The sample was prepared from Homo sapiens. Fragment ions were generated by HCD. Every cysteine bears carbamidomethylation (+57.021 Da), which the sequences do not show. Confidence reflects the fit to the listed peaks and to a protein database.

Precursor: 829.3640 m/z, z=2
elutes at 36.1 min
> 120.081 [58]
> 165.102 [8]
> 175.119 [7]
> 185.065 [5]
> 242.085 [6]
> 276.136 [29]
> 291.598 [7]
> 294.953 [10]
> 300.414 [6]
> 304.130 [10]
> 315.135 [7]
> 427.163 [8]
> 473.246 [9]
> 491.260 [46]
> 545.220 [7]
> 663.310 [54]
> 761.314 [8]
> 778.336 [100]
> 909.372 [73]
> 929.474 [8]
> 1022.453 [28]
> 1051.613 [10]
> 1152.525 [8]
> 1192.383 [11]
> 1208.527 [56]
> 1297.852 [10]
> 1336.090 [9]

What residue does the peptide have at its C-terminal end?
Residue: arginine (R).

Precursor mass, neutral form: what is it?
Taking the proton mass 1.00728 off the m/z and then multiplying by 2 gives 1656.713 Da.

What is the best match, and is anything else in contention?
1) SSFQGELMDGDQTSR	99%

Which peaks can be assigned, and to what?
y7: 778.336
y8: 909.372
imm(F): 120.081
y11: 1208.527
y6: 663.310
y4: 491.260
internal FQ: 276.136
y9: 1022.453
b3-H2O: 304.130
y4-H2O: 473.246
y7-NH3: 761.314
y1: 175.119